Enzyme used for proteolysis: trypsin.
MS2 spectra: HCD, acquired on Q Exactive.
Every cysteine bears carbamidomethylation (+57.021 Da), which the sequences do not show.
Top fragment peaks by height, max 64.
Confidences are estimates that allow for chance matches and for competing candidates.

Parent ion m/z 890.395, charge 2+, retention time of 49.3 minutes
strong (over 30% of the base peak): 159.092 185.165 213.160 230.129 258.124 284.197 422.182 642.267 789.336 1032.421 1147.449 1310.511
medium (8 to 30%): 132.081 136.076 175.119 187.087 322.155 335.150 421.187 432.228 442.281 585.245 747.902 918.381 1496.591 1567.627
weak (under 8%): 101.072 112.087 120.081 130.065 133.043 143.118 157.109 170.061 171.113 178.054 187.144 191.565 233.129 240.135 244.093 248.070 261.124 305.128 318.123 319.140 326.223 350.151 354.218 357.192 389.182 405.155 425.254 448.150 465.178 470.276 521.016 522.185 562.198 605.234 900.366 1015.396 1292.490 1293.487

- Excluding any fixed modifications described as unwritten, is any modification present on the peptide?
  No, none.

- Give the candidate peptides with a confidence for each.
  LVAWYDNEFGYSCR
Probability correct: 99%

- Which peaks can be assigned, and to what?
  175.119 = y1; 335.150 = y2; 422.182 = y3; 585.245 = y4; 642.267 = y5; 789.336 = y6; 918.381 = y7; 1032.421 = y8; 1147.449 = y9; 1310.511 = y10; 1496.591 = y11; 1567.627 = y12; 213.160 = b2; 284.197 = b3; 470.276 = b4; 157.109 = y1-H2O; 318.123 = y2-NH3; 405.155 = y3-NH3; 900.366 = y7-H2O; 1015.396 = y8-NH3; 1292.490 = y10-H2O; 1293.487 = y10-NH3; 185.165 = a2; 442.281 = a4; 143.118 = internal-VA-CO; 171.113 = internal-VA; 230.129 = internal-AW-CO; 244.093 = internal-NE; 248.070 = internal-SC; 258.124 = internal-AW; 322.155 = internal-WY-CO; 350.151 = internal-WY; 357.192 = internal-VAW; 421.187 = internal-AWY; 465.178 = internal-WYD; 522.185 = internal-YDNE; 112.087 = immonium R-NH3; 120.081 = immonium F; 133.043 = immonium C(cam); 136.076 = immonium Y; 159.092 = immonium W